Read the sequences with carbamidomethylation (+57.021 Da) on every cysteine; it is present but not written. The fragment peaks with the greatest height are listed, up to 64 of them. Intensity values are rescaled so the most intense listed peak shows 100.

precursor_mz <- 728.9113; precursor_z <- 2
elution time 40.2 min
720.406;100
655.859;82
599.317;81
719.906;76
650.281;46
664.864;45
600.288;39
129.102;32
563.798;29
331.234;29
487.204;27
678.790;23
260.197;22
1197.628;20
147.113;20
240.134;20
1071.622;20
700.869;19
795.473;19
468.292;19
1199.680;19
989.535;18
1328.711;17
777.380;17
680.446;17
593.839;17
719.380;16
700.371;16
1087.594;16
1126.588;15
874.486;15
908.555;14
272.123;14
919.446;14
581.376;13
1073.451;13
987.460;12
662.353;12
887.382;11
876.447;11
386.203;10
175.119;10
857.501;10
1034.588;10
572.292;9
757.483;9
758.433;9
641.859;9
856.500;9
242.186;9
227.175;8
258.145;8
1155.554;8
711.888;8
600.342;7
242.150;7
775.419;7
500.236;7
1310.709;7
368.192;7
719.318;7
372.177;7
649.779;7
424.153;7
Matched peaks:
- y1-H2O, 129.102
- y1, 147.113
- b2-H2O, 240.134
- y2-H2O, 242.186
- b2, 258.145
- y2, 260.197
- y3, 331.234
- b3-H2O, 368.192
- b3, 386.203
- y4, 468.292
- b9++, 563.798
- y5, 581.376
- b10++, 599.317
- y10++, 600.342
- b11++, 655.859
- b5, 662.353
- y11++, 664.864
- y6, 680.446
- precursor-H2O++, 719.906
- precursor-H2O++ 13C, 720.406
- b6, 777.380
- y7, 795.473
- b7, 876.447
- y8, 908.555
- b8, 989.535
- y9, 1071.622
- b9, 1126.588
- b10, 1197.628
- y10, 1199.680
- b11, 1310.709
- y11, 1328.711
Sequence: KEQYLDVLHALK - confident, 99%
Modifications: none | Calculated monoisotopic mass: 1455.8086 Da | Intensity explained: 65% | Bond coverage: 11 of 11 | Observed mass: 1455.808 Da

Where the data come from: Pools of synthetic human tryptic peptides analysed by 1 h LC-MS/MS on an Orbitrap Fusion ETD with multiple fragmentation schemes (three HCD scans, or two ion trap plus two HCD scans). The sample: run type: standard. Fragment ions were generated by HCD. The peptides are synthetic standards.